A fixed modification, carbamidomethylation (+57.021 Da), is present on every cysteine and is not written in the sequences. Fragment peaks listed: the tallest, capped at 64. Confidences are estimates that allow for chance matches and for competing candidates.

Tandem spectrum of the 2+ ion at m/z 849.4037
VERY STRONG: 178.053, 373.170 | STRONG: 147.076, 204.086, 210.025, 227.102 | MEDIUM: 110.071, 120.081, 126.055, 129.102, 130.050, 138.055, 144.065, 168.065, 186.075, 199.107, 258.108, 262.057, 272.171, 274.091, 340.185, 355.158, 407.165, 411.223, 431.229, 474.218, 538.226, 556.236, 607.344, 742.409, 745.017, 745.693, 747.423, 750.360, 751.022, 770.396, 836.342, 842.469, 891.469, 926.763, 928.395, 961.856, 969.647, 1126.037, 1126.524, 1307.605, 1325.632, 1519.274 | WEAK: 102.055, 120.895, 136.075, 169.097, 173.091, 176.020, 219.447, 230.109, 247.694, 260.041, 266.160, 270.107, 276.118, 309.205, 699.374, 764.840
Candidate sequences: {"APLEPVYPGDNATPEQ": "99%"}
Modified residues: none
Chemical formula: C75H112N18O27
Calculated monoisotopic mass: 1696.7944 Da
Error: -0.9 ppm
Bonds covered: 8 of 15
Species: Homo sapiens
Measured neutral mass: 1696.793 Da
Residues whose order the peaks leave open: A1-P2, L3-E4, P5-V6, P8-A12
Ion assignments: 373.170 (y(3)), 147.076 (y(1)), 928.395 (y(9)), 411.223 (b(4)), 258.108 (y(2)-H2O), 1325.632 (b(13)), 340.185 (internal PLE), 130.050 (y(1)-NH3), 474.218 (y(4)), 607.344 (b(6)), 556.236 (internal PGDNAT), 355.158 (y(3)-H2O), 136.075 (imm Y), 276.118 (y(2)), 169.097 (b(2)), 102.055 (imm E), 270.107 (internal PGD)

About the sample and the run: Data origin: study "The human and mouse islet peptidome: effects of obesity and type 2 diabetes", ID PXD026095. Species in the dataset: Homo sapiens and Mus musculus. No digest: the peptides were measured without adding a protease. Measurements were performed with Q Exactive as the instrument.